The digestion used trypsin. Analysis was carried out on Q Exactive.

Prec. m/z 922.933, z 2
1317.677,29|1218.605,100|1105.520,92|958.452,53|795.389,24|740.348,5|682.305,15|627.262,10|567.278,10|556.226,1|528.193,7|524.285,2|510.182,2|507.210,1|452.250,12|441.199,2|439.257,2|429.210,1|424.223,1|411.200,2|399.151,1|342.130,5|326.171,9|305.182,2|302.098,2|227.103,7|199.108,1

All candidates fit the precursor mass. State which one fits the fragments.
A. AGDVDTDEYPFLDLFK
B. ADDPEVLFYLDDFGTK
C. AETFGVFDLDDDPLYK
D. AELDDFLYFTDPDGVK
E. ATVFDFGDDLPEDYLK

Option: B; peptide: ADDPEVLFYLDDFGTK.

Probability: 99%
Ion assignments: 1218.605 y10, 1105.520 y9, 958.452 y8, 1317.677 y11, 795.389 y7, 682.305 y6, 452.250 y4, 567.278 y5, 627.262 b6, 326.171 int(PEV), 528.193 b5, 227.103 int(PE), 740.348 b7, 342.130 int(DPE), 441.199 int(DPEV), 302.098 b3, 439.257 int(PEVL), 305.182 y3, 510.182 b5-H2O, 199.108 int(PE-CO), 399.151 b4, 507.210 int(YLDD), 424.223 int(LFY)